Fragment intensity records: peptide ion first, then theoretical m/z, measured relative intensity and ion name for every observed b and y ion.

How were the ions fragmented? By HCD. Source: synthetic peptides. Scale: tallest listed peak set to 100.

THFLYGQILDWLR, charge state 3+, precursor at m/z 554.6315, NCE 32
175.119: 21 <y1>, 239.114: 17 <b2>, 288.203: 8 <y2>, 351.700: 2 <y5(2+)>, 360.179: 3 <b6(2+)>, 386.182: 25 <b3>, 424.208: 4 <b7(2+)>, 474.282: 53 <y3>, 480.751: 2 <b8(2+)>, 499.266: 28 <b4>,
589.309: 94 <y4>, 662.330: 26 <b5>, 702.393: 100 <y5>, 719.351: 16 <b6>, 815.477: 28 <y6>, 847.410: 56 <b7>, 960.494: 12 <b8>

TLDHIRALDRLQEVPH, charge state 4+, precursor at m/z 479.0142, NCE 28
156.077: 13 <y1>, 215.139: 6 <b2>, 253.130: 9 <y2>, 330.166: 1 <b3>, 439.746: 2 <y7(2+)>, 445.249: 2 <y11(3+)>, 482.944: 7 <y12(3+)>, 521.286: 4 <b13(3+)>, 528.630: 21 <y13(3+)>, 554.309: 3 <b14(3+)>,
566.973: 100 <y14(3+)>, 589.320: 2 <y10(2+)>, 604.667: 26 <y15(3+)>, 781.426: 6 <b13(2+)>, 830.960: 2 <b14(2+)>

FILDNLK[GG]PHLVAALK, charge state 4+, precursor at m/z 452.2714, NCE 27
147.113: 12 <y1>, 260.197: 5 <y2>, 261.160: 27 <b2>, 331.234: 3 <y3>, 364.229: 1 <y9(3+)>, 374.244: 4 <b3>, 376.245: 18 <y7(2+)>, 398.221: 1 <b9(3+)>, 401.924: 4 <y10(3+)>, 402.271: 12 <y4>,
424.771: 100 <y8(2+)>, 439.938: 2 <y11(3+)>, 489.271: 5 <b4>, 501.340: 12 <y5>, 515.975: 28 <y13(3+)>, 545.840: 40 <y9(2+)>, 553.670: 4 <y14(3+)>, 596.827: 1 <b9(2+)>, 602.382: 16 <y10(2+)>, 603.314: 8 <b5>,
614.424: 19 <y6>, 653.369: 1 <b10(2+)>, 659.404: 28 <y11(2+)>, 716.917: 55 <y12(2+)>, 751.482: 10 <y7>, 773.459: 11 <y13(2+)>, 848.535: 34 <y8>, 1090.673: 1 <y9>

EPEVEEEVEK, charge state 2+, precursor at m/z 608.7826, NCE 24
147.113: 10 <y1>, 227.103: 1 <b2>, 276.155: 12 <y2>, 375.224: 9 <y3>, 381.679: 2 <y6(2+)>, 431.214: 3 <y7(2+)>, 495.735: 4 <y8(2+)>, 504.266: 14 <y4>, 544.261: 9 <y9(2+)>, 633.309: 41 <y5>,
762.352: 100 <y6>, 861.420: 23 <y7>, 990.463: 15 <y8>

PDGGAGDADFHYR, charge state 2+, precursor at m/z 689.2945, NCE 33
175.119: 48 <y1>, 213.087: 84 <b2>, 270.108: 47 <b3>, 327.130: 33 <b4>, 338.182: 34 <y2>, 398.167: 17 <b5>, 404.690: 5 <y6(2+)>, 455.188: 3 <b6>, 475.241: 34 <y3>, 490.715: 10 <y8(2+)>,
526.233: 9 <y9(2+)>, 554.744: 5 <y10(2+)>, 570.215: 14 <b7>, 583.255: 18 <y11(2+)>, 622.310: 100 <y4>, 640.768: 14 <y12(2+)>, 737.337: 31 <y5>, 756.279: 6 <b9>, 808.374: 71 <y6>, 923.401: 30 <y7>,
980.422: 76 <y8>, 1051.459: 25 <y9>, 1108.481: 20 <y10>, 1165.502: 73 <y11>, 1280.529: 62 <y12>

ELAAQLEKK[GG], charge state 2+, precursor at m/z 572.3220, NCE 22
243.134: 50 <b2>, 261.156: 30 <y1>, 314.171: 40 <b3>, 380.222: 7 <y5(2+)>, 385.208: 25 <b4>, 389.251: 31 <y2>, 415.740: 17 <y6(2+)>, 442.248: 3 <b8(2+)>, 451.259: 46 <y7(2+)>, 507.801: 11 <y8(2+)>,
513.267: 23 <b5>, 518.293: 60 <y3>, 626.351: 17 <b6>, 631.377: 97 <y4>, 755.393: 14 <b7>, 759.436: 81 <y5>, 830.473: 80 <y6>, 883.488: 12 <b8>, 901.510: 100 <y7>

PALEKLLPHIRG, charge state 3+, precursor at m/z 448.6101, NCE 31
169.097: 20 <b2>, 232.140: 3 <y2>, 241.645: 8 <y4(2+)>, 282.181: 6 <b3>, 290.172: 39 <y5(2+)>, 326.705: 7 <b6(2+)>, 345.224: 9 <y3>, 346.714: 3 <y6(2+)>, 383.247: 6 <b7(2+)>, 411.224: 7 <b4>,
467.303: 12 <y8(2+)>, 482.283: 16 <y4>, 531.825: 6 <y9(2+)>, 539.319: 7 <b5>, 579.336: 100 <y5>, 588.367: 11 <y10(2+)>, 623.885: 20 <y11(2+)>, 652.403: 10 <b6>, 692.420: 22 <y6>, 765.487: 3 <b7>,
805.504: 14 <y7>, 933.599: 5 <y8>, 1062.642: 2 <y9>

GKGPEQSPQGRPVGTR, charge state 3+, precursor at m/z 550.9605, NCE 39
175.119: 12 <y1>, 186.124: 16 <b2>, 243.145: 4 <b3>, 333.188: 3 <y3>, 371.720: 2 <y7(2+)>, 484.275: 18 <y9(2+)>, 527.791: 22 <y10(2+)>, 529.309: 18 <y5>, 591.821: 29 <y11(2+)>, 656.342: 24 <y12(2+)>,
704.868: 33 <y13(2+)>, 733.379: 100 <y14(2+)>, 967.543: 2 <y9>

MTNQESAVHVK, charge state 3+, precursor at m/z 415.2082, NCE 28
147.113: 28 <y1>, 192.124: 5 <y3(2+)>, 233.095: 23 <b2>, 241.658: 5 <y4(2+)>, 246.181: 25 <y2>, 277.176: 6 <y5(2+)>, 320.692: 15 <y6(2+)>, 347.138: 9 <b3>, 383.240: 58 <y3>, 449.243: 8 <y8(2+)>,
475.197: 22 <b4>, 482.309: 39 <y4>, 499.722: 2 <b9(2+)>, 506.265: 21 <y9(2+)>, 553.346: 47 <y5>, 556.788: 25 <y10(2+)>, 604.240: 7 <b5>, 640.378: 100 <y6>, 769.420: 52 <y7>, 897.479: 22 <y8>